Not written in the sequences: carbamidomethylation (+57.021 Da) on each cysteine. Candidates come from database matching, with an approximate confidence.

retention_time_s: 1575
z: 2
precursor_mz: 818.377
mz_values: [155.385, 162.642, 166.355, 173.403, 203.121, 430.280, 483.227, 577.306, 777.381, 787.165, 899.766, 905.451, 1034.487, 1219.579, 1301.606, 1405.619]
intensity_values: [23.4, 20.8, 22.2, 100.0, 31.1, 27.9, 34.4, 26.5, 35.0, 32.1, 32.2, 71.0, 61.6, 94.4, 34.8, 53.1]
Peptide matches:
1. MVDAGQEQEAM(ox)LAAR, probability 0.99
Molecular formula: C65H110N20O25S2; Theoretical neutral mass: 1634.7392 Da; Explained intensity: 57%; Bonds covered: 7 of 14; Source protein: Translation initiation factor IF-2 (infB, A0A0D8FYI4); Position in protein: 387-401; Species: Ferrimicrobium acidiphilum; Order not fixed by the main ion series: M1-V2, D3-A4, G5-Q6, E9-A10, L12-R15
Peaks accounted for: 430.280: y4 | 577.306: y5 | 777.381: y7 | 905.451: y8 | 1034.487: y9 | 1219.579: y11 | 1405.619: y13 | 203.121: a2

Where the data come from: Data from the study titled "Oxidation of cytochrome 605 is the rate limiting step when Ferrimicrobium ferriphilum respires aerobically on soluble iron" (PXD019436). Biological source: Ferrimicrobium acidiphilum DSM 19497. The sample: strain: DSM 19497; material: cells. The protease here was trypsin. How were the spectra acquired? On Orbitrap Fusion, using HCD.